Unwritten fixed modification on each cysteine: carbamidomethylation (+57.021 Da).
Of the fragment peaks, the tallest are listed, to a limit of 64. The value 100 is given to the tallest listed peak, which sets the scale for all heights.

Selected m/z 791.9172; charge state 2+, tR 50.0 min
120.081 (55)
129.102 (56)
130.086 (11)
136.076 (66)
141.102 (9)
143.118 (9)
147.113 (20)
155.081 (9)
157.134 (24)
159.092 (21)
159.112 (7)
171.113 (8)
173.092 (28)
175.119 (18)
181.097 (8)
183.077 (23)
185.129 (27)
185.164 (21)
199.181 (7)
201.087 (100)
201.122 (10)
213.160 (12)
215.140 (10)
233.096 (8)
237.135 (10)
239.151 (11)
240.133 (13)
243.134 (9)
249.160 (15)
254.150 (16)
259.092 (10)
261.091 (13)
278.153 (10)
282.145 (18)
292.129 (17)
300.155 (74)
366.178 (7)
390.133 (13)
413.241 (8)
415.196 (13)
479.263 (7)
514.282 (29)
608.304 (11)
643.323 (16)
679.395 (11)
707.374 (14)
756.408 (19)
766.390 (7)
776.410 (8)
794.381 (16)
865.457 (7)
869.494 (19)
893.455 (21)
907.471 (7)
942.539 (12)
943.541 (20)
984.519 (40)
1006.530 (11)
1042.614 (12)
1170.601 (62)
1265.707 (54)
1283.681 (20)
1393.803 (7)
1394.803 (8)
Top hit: EAVIWDILEHVMK
P(correct): 0.99
Modifications: none; Theoretical neutral mass: 1581.8225 Da; Bond coverage: 10 of 12; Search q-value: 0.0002; Neutral mass: 1581.820 Da; Order not fixed by the main ion series: E1-A2, H10-V11
What each peak is: 129.102 y1-H2O | 130.086 y1-NH3 | 143.118 AV-CO internal | 147.113 y1 | 159.092 Imm-W | 171.113 AV internal | 173.092 a2 | 183.077 b2-H2O | 185.164 VI-CO internal | 201.087 b2 | 213.160 VI internal | 215.140 LE-CO internal | 237.135 HV internal | 243.134 LE internal | 278.153 y2 | 282.145 b3-H2O | 300.155 b3 | 366.178 EHV internal | 413.241 b4 | 415.196 IWD internal | 479.263 LEHV internal | 514.282 y4 | 643.323 y5 | 756.408 y6 | 869.494 y7 | 984.519 y8 | 1170.601 y9 | 1283.681 y10

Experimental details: Protease for the digest: trypsin. Fragmentation by HCD; spectra measured on Q Exactive HF.